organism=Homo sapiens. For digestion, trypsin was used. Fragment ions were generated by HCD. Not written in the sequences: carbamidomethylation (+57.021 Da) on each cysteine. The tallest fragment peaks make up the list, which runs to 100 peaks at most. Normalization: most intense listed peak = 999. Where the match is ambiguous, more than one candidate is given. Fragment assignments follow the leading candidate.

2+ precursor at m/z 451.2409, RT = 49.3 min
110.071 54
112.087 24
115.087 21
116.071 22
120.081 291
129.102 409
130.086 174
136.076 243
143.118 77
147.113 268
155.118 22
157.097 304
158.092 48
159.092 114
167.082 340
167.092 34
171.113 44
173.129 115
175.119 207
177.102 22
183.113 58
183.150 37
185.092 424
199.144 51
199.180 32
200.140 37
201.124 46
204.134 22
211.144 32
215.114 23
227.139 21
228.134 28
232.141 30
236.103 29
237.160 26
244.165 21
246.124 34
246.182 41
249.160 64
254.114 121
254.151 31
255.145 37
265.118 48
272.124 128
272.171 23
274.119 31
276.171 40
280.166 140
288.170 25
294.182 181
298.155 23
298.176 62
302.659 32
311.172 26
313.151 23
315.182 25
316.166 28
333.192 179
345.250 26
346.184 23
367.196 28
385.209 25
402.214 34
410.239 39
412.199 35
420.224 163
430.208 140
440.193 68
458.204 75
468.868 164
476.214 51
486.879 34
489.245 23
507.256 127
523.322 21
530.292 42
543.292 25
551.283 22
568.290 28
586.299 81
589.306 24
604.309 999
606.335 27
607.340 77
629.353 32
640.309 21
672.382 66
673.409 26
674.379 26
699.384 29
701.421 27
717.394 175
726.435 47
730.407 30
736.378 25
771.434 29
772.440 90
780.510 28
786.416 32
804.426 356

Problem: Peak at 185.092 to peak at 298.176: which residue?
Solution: Gap of 113.084 observed, consistent with residue mass 113.084 for leucine or isoleucine (L/I).

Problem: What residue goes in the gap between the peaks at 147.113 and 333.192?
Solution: A residue mass of 186.079, that of tryptophan (W), matches the observed gap of 186.079.

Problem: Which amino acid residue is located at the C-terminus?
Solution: Lysine (K)

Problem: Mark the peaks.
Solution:
- y1, 147.113
- y2, 333.192
- y3, 420.224
- y4, 507.256
- y5, 604.309
- y5^2+, 302.659
- y6, 717.394
- y7, 804.426
- b2, 185.092
- b3, 298.176
- y1-H2O, 129.102
- y1-NH3, 130.086
- y2-H2O, 315.182
- y2-NH3, 316.166
- y3-H2O, 402.214
- y4-H2O, 489.245
- y5-H2O, 586.299
- y6-H2O, 699.384
- y7-H2O, 786.416
- b2-H2O, 167.082
- b3-H2O, 280.166
- b6-H2O, 551.283
- a2, 157.097
- SL-CO internal, 173.129
- SL-H2O internal, 183.113
- LP-CO internal, 183.150
- SL internal, 201.124
- LP internal, 211.144
- SW-CO internal, 246.124
- PSS-H2O internal, 254.114
- PSS internal, 272.124
- SW internal, 274.119
- SLPS internal, 385.209
- PSSW internal, 458.204
- immonium W, 159.092

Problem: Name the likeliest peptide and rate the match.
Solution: PSLPSSWK - firm, 99%

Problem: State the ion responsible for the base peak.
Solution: Ion y5 is the peak at m/z 604.309: the last 5 residues (PSSWK), charge 1+.